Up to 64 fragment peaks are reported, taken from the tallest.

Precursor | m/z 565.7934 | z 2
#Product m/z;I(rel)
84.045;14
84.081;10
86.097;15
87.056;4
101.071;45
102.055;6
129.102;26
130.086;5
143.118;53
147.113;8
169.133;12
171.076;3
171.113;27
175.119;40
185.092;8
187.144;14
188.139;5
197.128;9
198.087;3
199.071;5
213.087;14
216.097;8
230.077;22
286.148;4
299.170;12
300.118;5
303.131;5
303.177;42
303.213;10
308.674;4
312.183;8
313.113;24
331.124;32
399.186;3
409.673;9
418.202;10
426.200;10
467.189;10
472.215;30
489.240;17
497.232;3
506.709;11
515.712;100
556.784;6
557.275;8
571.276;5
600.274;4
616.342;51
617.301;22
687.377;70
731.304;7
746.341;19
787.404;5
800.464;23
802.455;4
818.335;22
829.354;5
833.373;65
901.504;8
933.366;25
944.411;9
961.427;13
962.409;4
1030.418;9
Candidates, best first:
- DNTIAPSEKR 99%
Mods: none
Formula: C46H79N15O18
Monoisotopic mass: 1129.5728 Da
Precursor mass error: -0.4 ppm
Matched intensity: 33%
Cleavages seen: 6 of 9
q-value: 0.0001
Source protein: AAA+ ATPase domain-containing protein (A0A7M7G2X6)
Taxon: Nasonia vitripennis
Observed mass: 1129.572 Da
Ions assigned: immonium E-H2O at 84.045; immonium K-NH3 at 84.081; immonium L/I at 86.097; immonium N at 87.056; immonium E at 102.055; y_1 at 175.119; b_2 at 230.077; a_3 at 303.131; y_2 at 303.213; y_5(2+) at 308.674; b_3-H2O at 313.113; b_3 at 331.124; b_4-H2O at 426.200; b_5-H2O at 497.232; precursor-H2O(2+) at 556.784; precursor-NH3(2+) at 557.275; y_5 at 616.342; y_6 at 687.377; y_7 at 800.464; y_8 at 901.504
Probably mixed in: GLQSEQADQR, charge 2, m/z 566.27; its peaks: b_2 at 171.113; b_3 at 299.170; y_2 at 303.177; y_3 at 418.202; y_4 at 489.240; y_5 at 617.301; y_6 at 746.341; y_7 at 833.373; y_8 at 961.427

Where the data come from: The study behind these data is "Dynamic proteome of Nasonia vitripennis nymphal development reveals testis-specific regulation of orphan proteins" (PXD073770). Source species: Nasonia vitripennis. The enzyme used for digestion was trypsin. Source instrument: Q Exactive HF.